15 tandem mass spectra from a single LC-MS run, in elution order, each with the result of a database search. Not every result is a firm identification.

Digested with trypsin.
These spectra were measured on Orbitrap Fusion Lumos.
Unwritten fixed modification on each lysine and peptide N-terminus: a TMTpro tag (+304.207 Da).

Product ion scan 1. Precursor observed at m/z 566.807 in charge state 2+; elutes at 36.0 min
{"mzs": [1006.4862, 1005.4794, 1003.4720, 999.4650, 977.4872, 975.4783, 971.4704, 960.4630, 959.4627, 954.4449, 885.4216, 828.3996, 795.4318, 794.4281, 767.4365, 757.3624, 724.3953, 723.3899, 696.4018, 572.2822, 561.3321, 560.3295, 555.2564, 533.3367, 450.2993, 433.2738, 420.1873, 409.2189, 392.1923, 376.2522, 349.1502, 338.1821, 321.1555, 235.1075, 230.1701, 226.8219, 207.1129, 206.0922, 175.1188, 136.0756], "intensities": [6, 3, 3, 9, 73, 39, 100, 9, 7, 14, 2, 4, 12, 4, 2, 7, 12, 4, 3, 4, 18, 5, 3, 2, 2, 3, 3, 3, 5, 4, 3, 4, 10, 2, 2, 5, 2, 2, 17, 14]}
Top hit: AGQYAYR, 0.99
Bond coverage: 6 of 6
Precursor neutral mass: 1131.599 Da
Ions assigned: 175.1188 -> y1 | 338.1821 -> y2 | 409.2189 -> y3 | 572.2822 -> y4 | 757.3624 -> y6 | 376.2522 -> b1 | 433.2738 -> b2 | 561.3321 -> b3 | 724.3953 -> b4 | 795.4318 -> b5 | 321.1555 -> y2-17 | 392.1923 -> y3-17 | 555.2564 -> y4-17 | 533.3367 -> a3 | 696.4018 -> a4 | 767.4365 -> a5 | 349.1502 -> internal GQY | 420.1873 -> internal GQYA | 136.0756 -> Y immonium

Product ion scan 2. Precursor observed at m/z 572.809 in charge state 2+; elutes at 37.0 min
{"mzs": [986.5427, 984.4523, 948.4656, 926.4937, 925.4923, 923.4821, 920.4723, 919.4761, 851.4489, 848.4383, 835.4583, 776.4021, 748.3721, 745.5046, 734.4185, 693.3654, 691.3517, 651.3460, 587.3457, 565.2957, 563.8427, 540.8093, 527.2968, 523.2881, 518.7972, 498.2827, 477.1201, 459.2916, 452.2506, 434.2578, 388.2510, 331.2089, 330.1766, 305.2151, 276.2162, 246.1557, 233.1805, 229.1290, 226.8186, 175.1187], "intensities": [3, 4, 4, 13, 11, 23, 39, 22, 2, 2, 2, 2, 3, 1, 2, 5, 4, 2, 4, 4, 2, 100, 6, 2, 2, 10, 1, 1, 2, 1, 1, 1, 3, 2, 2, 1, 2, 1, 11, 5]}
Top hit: M[Oxidation]AQFTAR, 0.90
Bond coverage: 5 of 6
Precursor neutral mass: 1143.603 Da
Ions assigned: 175.1187 -> y1 | 246.1557 -> y2 | 693.3654 -> y6 | 452.2506 -> b1 | 523.2881 -> b2 | 651.3460 -> b3 | 229.1290 -> y2-17 | 330.1766 -> y3-17 | 459.2916 -> b2-64 | 587.3457 -> b3-64 | 734.4185 -> b4-64 | 835.4583 -> b5-64 | 540.8093 -> precursor-64^2 | 305.2151 -> cleaved tag

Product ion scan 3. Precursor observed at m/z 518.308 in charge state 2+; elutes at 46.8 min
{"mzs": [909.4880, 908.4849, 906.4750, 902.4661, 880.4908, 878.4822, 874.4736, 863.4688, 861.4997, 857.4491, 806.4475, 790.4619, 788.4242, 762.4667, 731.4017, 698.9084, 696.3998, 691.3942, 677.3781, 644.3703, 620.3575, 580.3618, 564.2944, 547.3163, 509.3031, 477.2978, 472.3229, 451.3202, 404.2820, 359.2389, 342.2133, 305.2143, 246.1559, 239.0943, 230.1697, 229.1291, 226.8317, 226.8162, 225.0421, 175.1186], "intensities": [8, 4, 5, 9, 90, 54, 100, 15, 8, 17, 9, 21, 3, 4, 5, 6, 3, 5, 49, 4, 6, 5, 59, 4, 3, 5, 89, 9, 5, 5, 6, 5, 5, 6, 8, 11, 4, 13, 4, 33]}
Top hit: SGDLLAR, 0.98
Bond coverage: 5 of 6
Precursor neutral mass: 1034.601 Da
Ions assigned: 175.1186 -> y1 | 246.1559 -> y2 | 359.2389 -> y3 | 472.3229 -> y4 | 644.3703 -> y6 | 564.2944 -> b3 | 677.3781 -> b4 | 790.4619 -> b5 | 861.4997 -> b6 | 229.1291 -> y2-17 | 342.2133 -> y3-17 | 762.4667 -> a5 | 509.3031 -> precursor-18^2 | 305.2143 -> cleaved tag

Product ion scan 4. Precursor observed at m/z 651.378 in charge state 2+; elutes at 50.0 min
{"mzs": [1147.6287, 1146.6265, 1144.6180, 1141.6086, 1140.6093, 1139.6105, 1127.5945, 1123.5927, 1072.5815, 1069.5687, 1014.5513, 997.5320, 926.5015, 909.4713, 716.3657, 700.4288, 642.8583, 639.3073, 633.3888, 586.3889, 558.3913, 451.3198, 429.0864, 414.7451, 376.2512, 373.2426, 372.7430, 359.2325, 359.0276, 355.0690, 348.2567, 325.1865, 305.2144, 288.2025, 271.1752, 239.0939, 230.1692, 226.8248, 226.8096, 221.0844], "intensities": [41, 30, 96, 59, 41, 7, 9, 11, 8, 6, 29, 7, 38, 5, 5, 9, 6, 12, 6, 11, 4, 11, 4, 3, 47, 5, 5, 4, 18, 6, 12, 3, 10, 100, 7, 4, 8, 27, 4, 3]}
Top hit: APLNQADLR, 0.95
Bond coverage: 4 of 8
Precursor neutral mass: 1300.741 Da
Ions assigned: 288.2025 -> y2 | 716.3657 -> y6 | 926.5015 -> y8 | 376.2512 -> b1 | 586.3889 -> b3 | 700.4288 -> b4 | 1014.5513 -> b7 | 271.1752 -> y2-17 | 909.4713 -> y8-17 | 997.5320 -> b7-17 | 348.2567 -> a1 | 558.3913 -> a3 | 642.8583 -> precursor-17^2 | 325.1865 -> internal PLN | 639.3073 -> internal PLNQAD | 305.2144 -> cleaved tag

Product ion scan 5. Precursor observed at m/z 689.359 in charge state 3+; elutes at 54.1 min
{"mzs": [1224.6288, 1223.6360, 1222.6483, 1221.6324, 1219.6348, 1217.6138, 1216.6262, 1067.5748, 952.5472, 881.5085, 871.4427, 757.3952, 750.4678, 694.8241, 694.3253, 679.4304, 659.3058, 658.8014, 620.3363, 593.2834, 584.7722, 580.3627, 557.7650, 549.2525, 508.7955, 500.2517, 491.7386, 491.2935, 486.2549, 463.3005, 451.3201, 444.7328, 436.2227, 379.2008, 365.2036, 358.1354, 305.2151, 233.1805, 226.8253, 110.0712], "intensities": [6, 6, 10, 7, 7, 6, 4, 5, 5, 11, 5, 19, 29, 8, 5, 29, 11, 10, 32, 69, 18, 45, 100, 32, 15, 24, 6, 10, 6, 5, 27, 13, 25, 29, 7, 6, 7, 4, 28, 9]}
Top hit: WEHNQDAMAVEK, 0.99
Bond coverage: 11 of 11
Precursor neutral mass: 2065.055 Da
Ions assigned: 451.3201 -> y1 | 580.3627 -> y2 | 679.4304 -> y3 | 750.4678 -> y4 | 881.5085 -> y5 | 952.5472 -> y6 | 1067.5748 -> y7 | 491.2935 -> b1 | 620.3363 -> b2 | 757.3952 -> b3 | 379.2008 -> b3^2 | 871.4427 -> b4 | 436.2227 -> b4^2 | 500.2517 -> b5^2 | 557.7650 -> b6^2 | 593.2834 -> b7^2 | 658.8014 -> b8^2 | 694.3253 -> b9^2 | 491.7386 -> b5-17^2 | 549.2525 -> b6-17^2 | 584.7722 -> b7-17^2 | 463.3005 -> a1 | 358.1354 -> internal NQD | 110.0712 -> H immonium | 305.2151 -> cleaved tag | 659.3058 -> b8^2+i | 694.8241 -> b9^2+i

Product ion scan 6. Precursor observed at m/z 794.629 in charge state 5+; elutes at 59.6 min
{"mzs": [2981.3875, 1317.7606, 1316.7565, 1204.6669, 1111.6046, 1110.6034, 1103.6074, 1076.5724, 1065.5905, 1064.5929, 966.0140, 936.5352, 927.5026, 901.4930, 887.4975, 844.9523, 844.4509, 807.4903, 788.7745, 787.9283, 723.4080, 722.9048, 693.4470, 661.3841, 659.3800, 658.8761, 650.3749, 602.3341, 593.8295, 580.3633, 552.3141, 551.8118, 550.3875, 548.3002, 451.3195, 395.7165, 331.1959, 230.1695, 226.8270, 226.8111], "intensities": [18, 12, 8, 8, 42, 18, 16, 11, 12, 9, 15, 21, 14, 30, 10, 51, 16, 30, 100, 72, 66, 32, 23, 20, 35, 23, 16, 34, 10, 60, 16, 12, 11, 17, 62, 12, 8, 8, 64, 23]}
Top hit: DAGIEASQIGYVNAHGTSTPAGDKAEAQAVK, 0.60
Precursor neutral mass: 3968.109 Da
Ions assigned: 451.3195 -> y1 | 550.3875 -> y2 | 927.5026 -> y22^3 | 548.3002 -> b3 | 661.3841 -> b4
Likely interfering peptide: DRPSGTAITLQENLEK/3 at m/z 794.12, with 580.3633 -> y2 | 693.4470 -> y3 | 807.4903 -> y4 | 936.5352 -> y5 | 1064.5929 -> y6 | 1316.7565 -> b10

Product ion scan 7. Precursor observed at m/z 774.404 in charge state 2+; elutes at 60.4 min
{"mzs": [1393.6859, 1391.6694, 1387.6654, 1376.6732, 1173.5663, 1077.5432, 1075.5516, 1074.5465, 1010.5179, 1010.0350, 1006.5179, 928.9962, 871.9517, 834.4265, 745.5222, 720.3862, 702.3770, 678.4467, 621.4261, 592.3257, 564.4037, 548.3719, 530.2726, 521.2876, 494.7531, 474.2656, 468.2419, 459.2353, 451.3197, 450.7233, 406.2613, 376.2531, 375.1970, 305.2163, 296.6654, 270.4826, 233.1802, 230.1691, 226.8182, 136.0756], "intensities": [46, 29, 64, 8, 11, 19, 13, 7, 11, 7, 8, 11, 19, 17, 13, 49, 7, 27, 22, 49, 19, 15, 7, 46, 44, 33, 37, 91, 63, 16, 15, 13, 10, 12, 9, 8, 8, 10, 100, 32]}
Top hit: AYYSIGDVAER, 0.90
Bond coverage: 4 of 10
Precursor neutral mass: 1546.793 Da
Ions assigned: 375.1970 -> y3 | 474.2656 -> y4 | 376.2531 -> b1 | 702.3770 -> b3 | 1074.5465 -> b7 | 136.0756 -> Y immonium | 305.2163 -> cleaved tag

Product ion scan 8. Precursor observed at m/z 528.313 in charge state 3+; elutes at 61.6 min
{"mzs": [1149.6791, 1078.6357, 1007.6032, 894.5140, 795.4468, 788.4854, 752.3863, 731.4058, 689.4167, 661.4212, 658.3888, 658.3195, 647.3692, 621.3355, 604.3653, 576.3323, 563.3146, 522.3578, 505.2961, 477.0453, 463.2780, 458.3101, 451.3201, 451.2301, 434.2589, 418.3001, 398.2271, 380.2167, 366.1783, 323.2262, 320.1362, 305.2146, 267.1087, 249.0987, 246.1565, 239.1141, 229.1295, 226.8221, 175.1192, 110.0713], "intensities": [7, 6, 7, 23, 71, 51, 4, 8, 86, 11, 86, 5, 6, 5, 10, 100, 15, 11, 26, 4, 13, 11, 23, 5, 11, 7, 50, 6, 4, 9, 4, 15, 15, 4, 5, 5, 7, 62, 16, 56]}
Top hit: EAALVHEALVAR, 0.99
Bond coverage: 9 of 11
Precursor neutral mass: 1581.917 Da
Ions assigned: 175.1192 -> y1 | 246.1565 -> y2 | 458.3101 -> y4 | 658.3888 -> y6 | 795.4468 -> y7 | 398.2271 -> y7^2 | 894.5140 -> y8 | 1007.6032 -> y9 | 1078.6357 -> y10 | 1149.6791 -> y11 | 434.2589 -> b1 | 505.2961 -> b2 | 576.3323 -> b3 | 689.4167 -> b4 | 788.4854 -> b5 | 463.2780 -> b6^2 | 563.3146 -> b8^2 | 229.1295 -> y2-17 | 661.4212 -> a4 | 239.1141 -> internal HE-28 | 249.0987 -> internal HE-18 | 267.1087 -> internal HE | 366.1783 -> internal VHE | 451.2301 -> internal HEAL | 110.0713 -> H immonium | 305.2146 -> cleaved tag

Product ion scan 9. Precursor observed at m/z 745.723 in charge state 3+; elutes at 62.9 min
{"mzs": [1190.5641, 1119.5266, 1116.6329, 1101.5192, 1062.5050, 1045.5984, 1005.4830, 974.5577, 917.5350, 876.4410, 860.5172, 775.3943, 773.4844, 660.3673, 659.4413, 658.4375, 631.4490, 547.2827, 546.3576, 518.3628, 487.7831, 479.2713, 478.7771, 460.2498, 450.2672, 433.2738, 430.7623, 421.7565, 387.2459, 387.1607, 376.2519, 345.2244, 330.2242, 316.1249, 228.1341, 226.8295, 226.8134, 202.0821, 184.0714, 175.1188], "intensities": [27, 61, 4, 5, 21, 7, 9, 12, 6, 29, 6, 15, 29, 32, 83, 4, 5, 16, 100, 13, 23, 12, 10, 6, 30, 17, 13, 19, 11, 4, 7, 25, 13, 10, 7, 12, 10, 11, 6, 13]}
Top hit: AGLINSGGAAGGETDLSDAVR, 0.99
Bond coverage: 19 of 20
Precursor neutral mass: 2234.147 Da
Ions assigned: 175.1188 -> y1 | 345.2244 -> y3 | 460.2498 -> y4 | 547.2827 -> y5 | 660.3673 -> y6 | 775.3943 -> y7 | 876.4410 -> y8 | 1005.4830 -> y9 | 1062.5050 -> y10 | 1119.5266 -> y11 | 1190.5641 -> y12 | 376.2519 -> b1 | 433.2738 -> b2 | 546.3576 -> b3 | 659.4413 -> b4 | 773.4844 -> b5 | 860.5172 -> b6 | 917.5350 -> b7 | 974.5577 -> b8 | 1045.5984 -> b9 | 1116.6329 -> b10 | 1101.5192 -> y11-18 | 518.3628 -> a3 | 631.4490 -> a4 | 184.0714 -> internal NS-18 | 202.0821 -> internal NS | 228.1341 -> internal IN | 316.1249 -> internal NSGG

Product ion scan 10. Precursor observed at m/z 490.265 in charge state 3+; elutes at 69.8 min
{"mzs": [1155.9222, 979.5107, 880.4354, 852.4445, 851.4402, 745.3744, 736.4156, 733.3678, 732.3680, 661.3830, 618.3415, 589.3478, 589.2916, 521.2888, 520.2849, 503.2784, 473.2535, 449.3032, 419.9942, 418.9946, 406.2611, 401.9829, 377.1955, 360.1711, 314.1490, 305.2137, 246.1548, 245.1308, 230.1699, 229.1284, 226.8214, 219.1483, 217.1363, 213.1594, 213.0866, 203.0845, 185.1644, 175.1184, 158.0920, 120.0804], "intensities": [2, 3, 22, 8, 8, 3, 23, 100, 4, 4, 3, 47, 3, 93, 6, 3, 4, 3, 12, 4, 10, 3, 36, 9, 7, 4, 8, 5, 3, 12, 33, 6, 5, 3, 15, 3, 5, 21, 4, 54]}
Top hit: TDPDFVIMAR, 0.99
Bond coverage: 9 of 9
Precursor neutral mass: 1467.773 Da
Ions assigned: 175.1184 -> y1 | 246.1548 -> y2 | 377.1955 -> y3 | 589.3478 -> y5 | 736.4156 -> y6 | 851.4402 -> y7 | 406.2611 -> b1 | 521.2888 -> b2 | 618.3415 -> b3 | 733.3678 -> b4 | 880.4354 -> b5 | 979.5107 -> b6 | 158.0920 -> y1-17 | 229.1284 -> y2-17 | 360.1711 -> y3-17 | 473.2535 -> y4-17 | 503.2784 -> b2-18 | 852.4445 -> a5 | 185.1644 -> internal VI-28 | 203.0845 -> internal MA | 213.0866 -> internal DP | 213.1594 -> internal VI | 217.1363 -> internal IM-28 | 245.1308 -> internal IM | 120.0804 -> F immonium | 305.2137 -> cleaved tag

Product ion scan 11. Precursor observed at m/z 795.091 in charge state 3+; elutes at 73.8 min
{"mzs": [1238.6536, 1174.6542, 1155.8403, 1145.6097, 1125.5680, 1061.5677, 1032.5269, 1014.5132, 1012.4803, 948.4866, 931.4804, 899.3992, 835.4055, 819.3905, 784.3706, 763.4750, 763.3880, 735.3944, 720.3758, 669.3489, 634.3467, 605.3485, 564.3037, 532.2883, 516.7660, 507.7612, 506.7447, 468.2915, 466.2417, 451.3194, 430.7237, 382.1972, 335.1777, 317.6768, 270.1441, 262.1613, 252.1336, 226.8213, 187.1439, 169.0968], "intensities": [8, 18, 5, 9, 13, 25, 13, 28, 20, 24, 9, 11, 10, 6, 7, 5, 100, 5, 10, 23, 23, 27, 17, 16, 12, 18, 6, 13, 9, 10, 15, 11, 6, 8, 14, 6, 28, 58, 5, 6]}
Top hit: SNQEPATILLIDDHPM[Oxidation]LR, 0.99
Bond coverage: 11 of 17
Precursor neutral mass: 2382.251 Da
Ions assigned: 532.2883 -> y4 | 669.3489 -> y5 | 335.1777 -> y5^2 | 784.3706 -> y6 | 899.3992 -> y7 | 1012.4803 -> y8 | 506.7447 -> y8^2 | 1125.5680 -> y9 | 1238.6536 -> y10 | 634.3467 -> b3 | 763.3880 -> b4 | 931.4804 -> b6 | 1032.5269 -> b7 | 1145.6097 -> b8 | 468.2915 -> y4-64 | 605.3485 -> y5-64 | 720.3758 -> y6-64 | 835.4055 -> y7-64 | 948.4866 -> y8-64 | 1061.5677 -> y9-64 | 1174.6542 -> y10-64 | 1014.5132 -> b7-18 | 735.3944 -> a4 | 169.0968 -> internal PA | 252.1336 -> internal PAT-18 | 270.1441 -> internal PAT

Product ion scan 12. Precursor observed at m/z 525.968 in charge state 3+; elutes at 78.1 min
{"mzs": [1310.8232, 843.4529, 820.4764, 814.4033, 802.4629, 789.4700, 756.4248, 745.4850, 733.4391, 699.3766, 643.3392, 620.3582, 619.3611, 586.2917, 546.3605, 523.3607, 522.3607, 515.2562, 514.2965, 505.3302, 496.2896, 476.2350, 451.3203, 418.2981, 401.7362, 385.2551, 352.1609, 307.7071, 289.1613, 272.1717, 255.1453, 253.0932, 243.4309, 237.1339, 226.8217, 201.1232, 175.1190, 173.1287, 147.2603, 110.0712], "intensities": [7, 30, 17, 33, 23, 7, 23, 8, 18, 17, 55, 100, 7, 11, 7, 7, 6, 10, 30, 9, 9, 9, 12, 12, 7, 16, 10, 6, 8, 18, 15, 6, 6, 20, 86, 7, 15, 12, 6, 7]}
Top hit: LSDISLEELPR, 0.99
Bond coverage: 10 of 10
Precursor neutral mass: 1574.882 Da
Ions assigned: 175.1190 -> y1 | 272.1717 -> y2 | 385.2551 -> y3 | 514.2965 -> y4 | 643.3392 -> y5 | 756.4248 -> y6 | 843.4529 -> y7 | 418.2981 -> b1 | 505.3302 -> b2 | 620.3582 -> b3 | 733.4391 -> b4 | 820.4764 -> b5 | 255.1453 -> y2-17 | 496.2896 -> y4-18 | 802.4629 -> b5-18 | 173.1287 -> internal IS-28 | 201.1232 -> internal IS

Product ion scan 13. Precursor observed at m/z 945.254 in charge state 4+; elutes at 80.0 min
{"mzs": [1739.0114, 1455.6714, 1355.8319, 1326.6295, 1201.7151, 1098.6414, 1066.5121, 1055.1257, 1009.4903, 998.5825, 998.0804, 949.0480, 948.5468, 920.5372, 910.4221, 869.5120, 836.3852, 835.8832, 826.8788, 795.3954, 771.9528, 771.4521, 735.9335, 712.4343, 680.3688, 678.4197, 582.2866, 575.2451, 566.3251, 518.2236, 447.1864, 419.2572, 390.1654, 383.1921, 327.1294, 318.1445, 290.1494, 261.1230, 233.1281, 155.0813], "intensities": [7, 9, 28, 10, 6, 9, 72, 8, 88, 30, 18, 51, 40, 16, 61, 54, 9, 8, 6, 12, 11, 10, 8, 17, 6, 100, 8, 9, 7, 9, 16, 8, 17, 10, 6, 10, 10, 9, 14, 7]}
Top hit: NFNDDVGPYEQSLVGTPVADPNKPLEVVR, 0.99
Bond coverage: 16 of 28
Precursor neutral mass: 3776.987 Da
Ions assigned: 712.4343 -> y6 | 1355.8319 -> y9 | 678.4197 -> y9^2 | 735.9335 -> y10^2 | 771.4521 -> y11^2 | 869.5120 -> y13^2 | 948.5468 -> y15^2 | 998.0804 -> y16^2 | 419.2572 -> b1 | 566.3251 -> b2 | 680.3688 -> b3 | 795.3954 -> b4 | 910.4221 -> b5 | 1009.4903 -> b6 | 1066.5121 -> b7 | 1326.6295 -> b9 | 1455.6714 -> b10 | 155.0813 -> internal GP | 233.1281 -> internal PY-28 | 261.1230 -> internal PY | 318.1445 -> internal GPY | 327.1294 -> internal DPN | 383.1921 -> internal PVAD | 390.1654 -> internal PYE | 447.1864 -> internal GPYE | 518.2236 -> internal PYEQ | 771.9528 -> y11^2+i | 949.0480 -> y15^2+i | 998.5825 -> y16^2+i

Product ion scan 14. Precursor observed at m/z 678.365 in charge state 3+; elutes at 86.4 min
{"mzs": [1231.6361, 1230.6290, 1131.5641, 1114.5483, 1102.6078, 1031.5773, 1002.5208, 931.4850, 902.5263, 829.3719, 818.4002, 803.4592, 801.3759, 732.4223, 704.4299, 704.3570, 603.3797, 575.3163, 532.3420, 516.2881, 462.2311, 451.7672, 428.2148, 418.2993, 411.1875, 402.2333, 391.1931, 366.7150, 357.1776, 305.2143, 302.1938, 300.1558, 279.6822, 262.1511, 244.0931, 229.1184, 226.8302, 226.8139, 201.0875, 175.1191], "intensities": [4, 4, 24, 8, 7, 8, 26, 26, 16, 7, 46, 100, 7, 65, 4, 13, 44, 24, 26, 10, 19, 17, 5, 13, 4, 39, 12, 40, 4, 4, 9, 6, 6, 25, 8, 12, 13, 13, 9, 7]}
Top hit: LNAEAVEALNELAESR, 0.99
Bond coverage: 15 of 15
Precursor neutral mass: 2032.073 Da
Ions assigned: 175.1191 -> y1 | 262.1511 -> y2 | 391.1931 -> y3 | 462.2311 -> y4 | 575.3163 -> y5 | 704.3570 -> y6 | 818.4002 -> y7 | 931.4850 -> y8 | 1002.5208 -> y9 | 1131.5641 -> y10 | 1230.6290 -> y11 | 418.2993 -> b1 | 532.3420 -> b2 | 603.3797 -> b3 | 732.4223 -> b4 | 803.4592 -> b5 | 902.5263 -> b6 | 1031.5773 -> b7 | 1102.6078 -> b8 | 801.3759 -> y7-17 | 1114.5483 -> y10-17 | 704.4299 -> a4 | 201.0875 -> internal AE | 229.1184 -> internal VE | 244.0931 -> internal NE | 300.1558 -> internal EAV | 357.1776 -> internal LNE | 428.2148 -> internal EALN | 305.2143 -> cleaved tag | 1231.6361 -> y11+i

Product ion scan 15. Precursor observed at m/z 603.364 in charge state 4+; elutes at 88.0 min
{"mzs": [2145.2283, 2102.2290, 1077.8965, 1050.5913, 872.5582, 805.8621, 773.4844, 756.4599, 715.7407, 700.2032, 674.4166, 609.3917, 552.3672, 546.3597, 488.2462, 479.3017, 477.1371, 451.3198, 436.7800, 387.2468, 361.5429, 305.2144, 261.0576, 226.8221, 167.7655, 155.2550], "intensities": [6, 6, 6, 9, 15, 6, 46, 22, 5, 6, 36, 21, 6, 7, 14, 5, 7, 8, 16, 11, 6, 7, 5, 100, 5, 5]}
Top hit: LGAAGVVVAGSGVQAIFGTK, 0.90
Bond coverage: 8 of 19
Precursor neutral mass: 2409.427 Da
Ions assigned: 451.3198 -> y1 | 552.3672 -> y2 | 609.3917 -> y3 | 756.4599 -> y4 | 546.3597 -> b3 | 674.4166 -> b5 | 773.4844 -> b6 | 872.5582 -> b7 | 305.2144 -> cleaved tag